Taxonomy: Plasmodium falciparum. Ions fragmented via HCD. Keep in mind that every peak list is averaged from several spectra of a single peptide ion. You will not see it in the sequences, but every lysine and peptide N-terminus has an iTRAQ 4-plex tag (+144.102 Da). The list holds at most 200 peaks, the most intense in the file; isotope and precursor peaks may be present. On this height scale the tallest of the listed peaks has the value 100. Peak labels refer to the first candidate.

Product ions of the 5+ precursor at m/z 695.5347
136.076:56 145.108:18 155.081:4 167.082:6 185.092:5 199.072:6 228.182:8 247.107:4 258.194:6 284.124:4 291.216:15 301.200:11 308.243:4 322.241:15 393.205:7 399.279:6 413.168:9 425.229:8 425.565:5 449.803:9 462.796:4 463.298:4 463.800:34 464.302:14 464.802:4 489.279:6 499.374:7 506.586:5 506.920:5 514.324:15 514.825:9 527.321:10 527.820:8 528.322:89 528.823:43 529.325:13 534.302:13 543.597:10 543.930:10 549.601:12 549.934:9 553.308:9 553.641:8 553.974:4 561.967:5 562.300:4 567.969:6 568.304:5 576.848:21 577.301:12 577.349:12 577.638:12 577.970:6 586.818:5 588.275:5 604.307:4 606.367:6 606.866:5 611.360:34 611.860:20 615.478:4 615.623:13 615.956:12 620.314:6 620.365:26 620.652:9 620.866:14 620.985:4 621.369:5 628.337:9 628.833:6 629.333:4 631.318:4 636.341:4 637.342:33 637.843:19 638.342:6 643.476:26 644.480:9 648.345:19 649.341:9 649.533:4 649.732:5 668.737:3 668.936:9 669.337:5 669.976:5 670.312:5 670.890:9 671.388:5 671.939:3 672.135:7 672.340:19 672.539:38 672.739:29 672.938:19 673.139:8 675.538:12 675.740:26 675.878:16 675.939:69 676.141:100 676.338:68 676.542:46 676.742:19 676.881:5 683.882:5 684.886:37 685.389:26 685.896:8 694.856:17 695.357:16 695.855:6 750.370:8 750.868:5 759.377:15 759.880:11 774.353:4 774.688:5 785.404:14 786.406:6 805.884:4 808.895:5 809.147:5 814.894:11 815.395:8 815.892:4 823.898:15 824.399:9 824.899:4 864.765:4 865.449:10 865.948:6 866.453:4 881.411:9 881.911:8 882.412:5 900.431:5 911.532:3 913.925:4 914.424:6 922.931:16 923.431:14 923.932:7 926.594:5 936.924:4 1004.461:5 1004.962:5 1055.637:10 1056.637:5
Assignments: y3 +KQD (534.30); y4 +N (648.35); y5 +H (785.40); y5^2 (393.21); y6 +D (900.43); y7^2 +K (586.82); y8^2 +T (637.34); y8^3 (425.23); y10^2 +ED (759.38); y10^3 (506.59); y11^2 +E (823.90); y11^3 (549.60); y12^2 +D (881.41); b1 +L (258.19); b3 +LK (643.48); b3^2 (322.24); b5^2 +PG (399.28); b6 +E (926.59); b6^2 (463.80); b7 +E (1055.64); b7^2 (528.32); b8^2 +P (576.85); b9^2 +S (620.37); b10^2 +E (684.89); y4-17 (631.32); y8-18^2 (628.34); y10-18^2 (750.37); y11-18^2 (814.89); y13-98^2 (922.93); y14-98^2 (1004.46); b9-18^2 (611.36); b13-98^2 (865.45); a3 (615.48); prec-98^5 (675.94); internal PG (155.08); internal PS-18 (167.08); internal PS (185.09); internal PGE (284.12); internal PGEE (413.17); internal DTK (489.28); internal DTKD (604.31); imm(Y) (136.08); whole tag (145.11); y8^3 isotope (425.57); b6^2 isotope (464.30); b6^2 2nd isotope (464.80); y10^3 isotope (506.92); b7^2 isotope (528.82); b7^2 2nd isotope (529.33); y11^3 isotope (549.93); b8^2 isotope (577.35); b9-18^2 isotope (611.86); b9^2 isotope (620.87); b9^2 2nd isotope (621.37); y8-18^2 isotope (628.83); y8-18^2 2nd isotope (629.33); y8^2 isotope (637.84); y8^2 2nd isotope (638.34); b3 isotope (644.48); y4 isotope (649.34); prec-98^5 isotope (676.14); prec-98^5 2nd isotope (676.34); prec-98^5 3rd isotope (676.54); b10^2 isotope (685.39); b10^2 2nd isotope (685.90); y10-18^2 isotope (750.87); y10^2 isotope (759.88); y5 isotope (786.41); y11-18^2 isotope (815.40); y11-18^2 2nd isotope (815.89); y11^2 isotope (824.40); y11^2 2nd isotope (824.90); b13-98^2 isotope (865.95); b13-98^2 2nd isotope (866.45); y12^2 isotope (881.91); y12^2 2nd isotope (882.41); y13-98^2 isotope (923.43); y13-98^2 2nd isotope (923.93); y14-98^2 isotope (1004.96); b7 isotope (1056.64)
Proposed sequence: LLKPGEEPSEYT[+79.9663]DEEDTKDHNKQD [0.85]; LLKPGEEPSEY[+79.9663]TDEEDTKDHNKQD [0.10]
Localization is not certain.
Modified residues: phosphorylation on T12 | Formula: C134[13C]12H230N35[15N]4O56P | Monoisotopic mass: 3472.6370 Da | Bonds covered: 17 of 23 | Residues whose order the peaks leave open: L2-K3, P4-G5, Y11-T12, E15-D16, K22-D24